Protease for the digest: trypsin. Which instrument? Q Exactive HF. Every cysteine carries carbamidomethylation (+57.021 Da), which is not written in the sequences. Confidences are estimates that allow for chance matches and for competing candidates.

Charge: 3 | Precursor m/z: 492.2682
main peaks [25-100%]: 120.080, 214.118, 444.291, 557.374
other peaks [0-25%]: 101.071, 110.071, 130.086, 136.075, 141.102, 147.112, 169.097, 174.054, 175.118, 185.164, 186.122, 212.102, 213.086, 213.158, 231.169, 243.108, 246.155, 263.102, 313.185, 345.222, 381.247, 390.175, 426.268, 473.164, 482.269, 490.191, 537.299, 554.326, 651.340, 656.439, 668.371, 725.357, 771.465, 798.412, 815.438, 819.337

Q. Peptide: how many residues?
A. 13 residues.

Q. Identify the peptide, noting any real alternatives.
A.
1) ETVPNYDVIVVAR (confidence 99%)

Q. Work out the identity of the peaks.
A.
175.118  y1
246.155  y2
345.222  y3
444.291  y4
557.374  y5
656.439  y6
771.465  y7
819.337  b7
213.086  b2-H2O
490.191  internal PNYD
136.075  imm Y

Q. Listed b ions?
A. b7.

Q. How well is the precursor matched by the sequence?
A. Calculated m/z: 492.2682; error: 0.0 ppm.

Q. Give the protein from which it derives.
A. Protocadherin-like protein (LOC116305383, A0A6P8IZC5, Actinia tenebrosa), residues 2614 to 2626.